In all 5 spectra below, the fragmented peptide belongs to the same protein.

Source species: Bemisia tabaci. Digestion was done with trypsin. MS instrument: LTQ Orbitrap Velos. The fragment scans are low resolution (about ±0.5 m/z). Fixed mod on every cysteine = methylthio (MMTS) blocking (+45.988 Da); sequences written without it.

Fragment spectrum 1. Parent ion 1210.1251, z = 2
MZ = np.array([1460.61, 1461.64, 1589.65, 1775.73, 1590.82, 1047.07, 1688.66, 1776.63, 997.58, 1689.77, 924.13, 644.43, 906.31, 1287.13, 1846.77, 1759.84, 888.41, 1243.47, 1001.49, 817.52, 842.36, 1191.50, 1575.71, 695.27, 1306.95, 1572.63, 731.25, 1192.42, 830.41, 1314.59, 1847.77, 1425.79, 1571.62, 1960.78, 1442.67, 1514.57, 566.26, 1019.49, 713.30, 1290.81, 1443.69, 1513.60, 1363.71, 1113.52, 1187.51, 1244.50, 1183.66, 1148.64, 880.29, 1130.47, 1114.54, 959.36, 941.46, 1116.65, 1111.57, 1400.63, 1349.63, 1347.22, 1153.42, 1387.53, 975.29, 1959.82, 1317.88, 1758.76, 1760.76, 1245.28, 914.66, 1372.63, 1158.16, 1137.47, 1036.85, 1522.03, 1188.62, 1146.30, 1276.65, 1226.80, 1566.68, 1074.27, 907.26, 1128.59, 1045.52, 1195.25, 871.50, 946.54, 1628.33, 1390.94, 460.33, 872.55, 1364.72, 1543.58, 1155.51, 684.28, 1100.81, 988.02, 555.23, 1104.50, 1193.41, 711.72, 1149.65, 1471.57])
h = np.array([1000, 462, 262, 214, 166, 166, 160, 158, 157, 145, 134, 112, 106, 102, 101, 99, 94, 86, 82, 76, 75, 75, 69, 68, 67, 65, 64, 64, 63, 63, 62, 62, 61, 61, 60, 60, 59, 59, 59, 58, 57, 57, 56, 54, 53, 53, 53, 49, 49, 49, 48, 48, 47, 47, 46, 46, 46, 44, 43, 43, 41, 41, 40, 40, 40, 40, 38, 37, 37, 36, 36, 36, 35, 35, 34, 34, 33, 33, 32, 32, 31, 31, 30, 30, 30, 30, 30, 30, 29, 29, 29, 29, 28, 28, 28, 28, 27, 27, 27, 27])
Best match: YYVFSAVEPSKEIFDALLEAK
Assignment confidence: very high
Other contenders: -
Fragment annotation: {"1460.61": "y13", "1461.64": "y13 isotope", "1589.65": "y14", "1775.73": "b15", "1590.82": "y14 isotope", "1047.07": "y19++", "1688.66": "y15", "1776.63": "b15 isotope", "997.58": "y18++", "1689.77": "y15 isotope", "924.13": "y17++ or b16++", "644.43": "y6", "906.31": "y8", "1846.77": "y17 or b16", "1759.84": "y16", "888.41": "b15++ or y8-H2O", "1243.47": "a11", "1001.49": "y9-H2O", "1572.63": "y14-NH3", "731.25": "b6", "1571.62": "y14-H2O", "1960.78": "b17 isotope", "1442.67": "y13-H2O", "1514.57": "b13 isotope", "1019.49": "y9", "713.30": "b6-H2O", "1513.60": "b13", "1363.71": "y12", "1130.47": "y10-H2O", "959.36": "b8", "1400.63": "b12", "1959.82": "b17", "1758.76": "b15-NH3", "1760.76": "y16 isotope", "1276.65": "y11", "907.26": "y8 isotope", "1364.72": "y12 isotope"}

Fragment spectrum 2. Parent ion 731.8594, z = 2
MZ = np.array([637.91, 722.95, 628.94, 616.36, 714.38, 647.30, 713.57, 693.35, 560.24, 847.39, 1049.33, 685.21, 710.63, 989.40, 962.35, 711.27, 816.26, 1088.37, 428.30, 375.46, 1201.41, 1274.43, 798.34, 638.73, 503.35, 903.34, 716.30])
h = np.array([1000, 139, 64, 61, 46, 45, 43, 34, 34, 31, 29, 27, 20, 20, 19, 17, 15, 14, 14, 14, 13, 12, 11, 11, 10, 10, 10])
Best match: STPQSDLSSGQISR
Assignment confidence: very high
Other contenders: -
Fragment annotation: {"637.91": "y12++", "722.95": "prec-H2O++", "628.94": "y12-H2O++", "616.36": "b6", "647.30": "y6", "560.24": "y5", "847.39": "y8", "1049.33": "y10", "816.26": "b8", "1088.37": "b11", "903.34": "b9"}

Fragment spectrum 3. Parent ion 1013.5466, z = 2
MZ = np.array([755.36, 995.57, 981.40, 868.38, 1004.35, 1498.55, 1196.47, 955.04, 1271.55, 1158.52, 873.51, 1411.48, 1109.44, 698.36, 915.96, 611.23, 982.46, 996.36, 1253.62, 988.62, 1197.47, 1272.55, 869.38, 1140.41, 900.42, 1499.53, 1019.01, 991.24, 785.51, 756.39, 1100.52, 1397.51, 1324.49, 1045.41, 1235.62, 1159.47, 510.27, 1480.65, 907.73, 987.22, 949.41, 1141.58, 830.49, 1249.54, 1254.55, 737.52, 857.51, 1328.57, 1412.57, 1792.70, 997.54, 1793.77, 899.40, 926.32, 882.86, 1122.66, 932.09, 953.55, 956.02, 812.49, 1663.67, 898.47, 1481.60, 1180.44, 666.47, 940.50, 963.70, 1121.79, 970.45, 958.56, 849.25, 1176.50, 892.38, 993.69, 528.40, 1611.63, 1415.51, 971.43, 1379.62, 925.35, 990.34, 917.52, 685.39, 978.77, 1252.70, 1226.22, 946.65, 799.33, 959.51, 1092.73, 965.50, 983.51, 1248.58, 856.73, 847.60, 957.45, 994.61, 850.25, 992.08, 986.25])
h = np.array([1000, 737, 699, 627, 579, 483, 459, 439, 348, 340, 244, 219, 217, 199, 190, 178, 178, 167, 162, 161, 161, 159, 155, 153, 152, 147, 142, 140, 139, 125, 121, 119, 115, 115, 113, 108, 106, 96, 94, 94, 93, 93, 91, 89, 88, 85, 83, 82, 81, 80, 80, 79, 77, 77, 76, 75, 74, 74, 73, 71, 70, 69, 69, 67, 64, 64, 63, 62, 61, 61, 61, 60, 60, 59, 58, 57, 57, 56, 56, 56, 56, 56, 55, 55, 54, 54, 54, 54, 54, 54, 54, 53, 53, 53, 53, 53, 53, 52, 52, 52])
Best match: IISTLSSQSQILGSTFESK
Assignment confidence: high
Other contenders: -
Fragment annotation: {"755.36": "y7", "981.40": "y9", "868.38": "y8", "1004.35": "prec-H2O++", "1498.55": "y14", "1196.47": "y11", "1271.55": "b12", "1158.52": "b11", "1411.48": "y13", "1109.44": "y10", "698.36": "y6", "611.23": "y5", "982.46": "y9 isotope", "1253.62": "b12-H2O", "1197.47": "y11 isotope", "1272.55": "b12 isotope", "869.38": "y8 isotope", "1140.41": "b11-H2O", "900.42": "b9-NH3 or y17++", "1499.53": "y14 isotope", "756.39": "y7 isotope", "1397.51": "b14-H2O", "1324.49": "y12", "1045.41": "b10", "1159.47": "b11 isotope", "510.27": "y4 or b5-H2O", "1480.65": "y14-H2O", "830.49": "b8", "1328.57": "b13", "1412.57": "y13 isotope", "1792.70": "b17", "1793.77": "b17 isotope", "899.40": "b9-H2O", "812.49": "b8-H2O", "1663.67": "b16", "528.40": "b5", "1611.63": "y15", "1415.51": "b14", "917.52": "b9"}

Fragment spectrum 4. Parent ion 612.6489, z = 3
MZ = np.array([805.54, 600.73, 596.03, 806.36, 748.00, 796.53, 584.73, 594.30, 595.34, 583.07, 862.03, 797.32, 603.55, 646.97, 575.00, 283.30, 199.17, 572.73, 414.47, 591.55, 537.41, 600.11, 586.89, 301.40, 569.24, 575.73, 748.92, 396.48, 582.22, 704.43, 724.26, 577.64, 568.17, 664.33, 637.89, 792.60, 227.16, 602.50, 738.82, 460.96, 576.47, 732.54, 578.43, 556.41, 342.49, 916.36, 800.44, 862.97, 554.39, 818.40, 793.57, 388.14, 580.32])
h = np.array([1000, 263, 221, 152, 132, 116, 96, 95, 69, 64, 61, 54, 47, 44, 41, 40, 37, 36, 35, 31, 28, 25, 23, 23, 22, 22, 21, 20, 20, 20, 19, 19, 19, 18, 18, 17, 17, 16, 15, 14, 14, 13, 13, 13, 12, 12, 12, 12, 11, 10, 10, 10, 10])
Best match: LIDSDEKDKQSETLSK
Assignment confidence: very high
Other contenders: -
Fragment annotation: {"805.54": "y14++", "748.00": "y13++", "796.53": "y14-H2O++", "862.03": "y15++", "646.97": "y11++", "199.17": "a2", "537.41": "y14+++", "586.89": "b10++", "582.22": "y10++"}

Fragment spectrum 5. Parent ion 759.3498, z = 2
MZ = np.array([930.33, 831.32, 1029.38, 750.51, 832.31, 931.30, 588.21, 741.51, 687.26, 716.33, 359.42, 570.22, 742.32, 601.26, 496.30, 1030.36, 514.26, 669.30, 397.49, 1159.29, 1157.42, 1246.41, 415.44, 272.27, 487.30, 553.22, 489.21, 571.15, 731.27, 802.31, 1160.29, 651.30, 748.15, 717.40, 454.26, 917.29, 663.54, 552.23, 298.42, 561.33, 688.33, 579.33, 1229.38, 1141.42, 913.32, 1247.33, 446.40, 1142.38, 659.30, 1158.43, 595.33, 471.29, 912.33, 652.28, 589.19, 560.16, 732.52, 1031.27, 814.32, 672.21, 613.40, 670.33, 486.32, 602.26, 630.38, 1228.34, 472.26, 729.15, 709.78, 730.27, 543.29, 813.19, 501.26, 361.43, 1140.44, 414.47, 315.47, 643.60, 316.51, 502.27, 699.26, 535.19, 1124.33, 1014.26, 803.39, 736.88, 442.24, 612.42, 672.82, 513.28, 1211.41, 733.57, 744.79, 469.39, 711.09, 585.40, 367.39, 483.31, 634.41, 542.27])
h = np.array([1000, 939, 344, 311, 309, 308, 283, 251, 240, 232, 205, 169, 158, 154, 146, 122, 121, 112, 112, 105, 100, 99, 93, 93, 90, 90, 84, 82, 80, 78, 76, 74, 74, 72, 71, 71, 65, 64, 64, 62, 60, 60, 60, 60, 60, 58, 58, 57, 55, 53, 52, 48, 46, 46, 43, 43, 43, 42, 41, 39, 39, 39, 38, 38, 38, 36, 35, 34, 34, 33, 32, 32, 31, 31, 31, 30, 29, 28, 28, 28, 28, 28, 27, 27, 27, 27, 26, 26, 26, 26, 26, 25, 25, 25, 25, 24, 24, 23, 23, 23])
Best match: SSGEQVVDDNQSPR
Assignment confidence: high
Other contenders: -
Fragment annotation: {"930.33": "y8", "831.32": "y7", "1029.38": "y9", "750.51": "prec-H2O++", "832.31": "y7 isotope", "931.30": "y8 isotope", "588.21": "b6", "687.26": "b7", "716.33": "y6", "359.42": "y3", "570.22": "b6-H2O", "601.26": "y5", "1030.36": "y9 isotope", "669.30": "b7-H2O", "1159.29": "b11", "1157.42": "y10", "1246.41": "b12", "272.27": "y2", "487.30": "y4", "489.21": "b5", "802.31": "b8", "1160.29": "b11 isotope", "717.40": "y6 isotope", "917.29": "b9", "688.33": "b7 isotope", "1229.38": "b12-NH3", "1141.42": "b11-H2O", "913.32": "y8-NH3", "1247.33": "b12 isotope", "1158.43": "y10 isotope", "912.33": "y8-H2O", "589.19": "b6 isotope", "560.16": "a6", "814.32": "y7-NH3", "602.26": "y5 isotope", "1140.44": "y10-NH3", "699.26": "y6-NH3", "1014.26": "b10-NH3", "803.39": "b8 isotope"}

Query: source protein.
Microtubule-associated protein futsch (BEMITA_LOCUS7537, A0A9P0C8R0).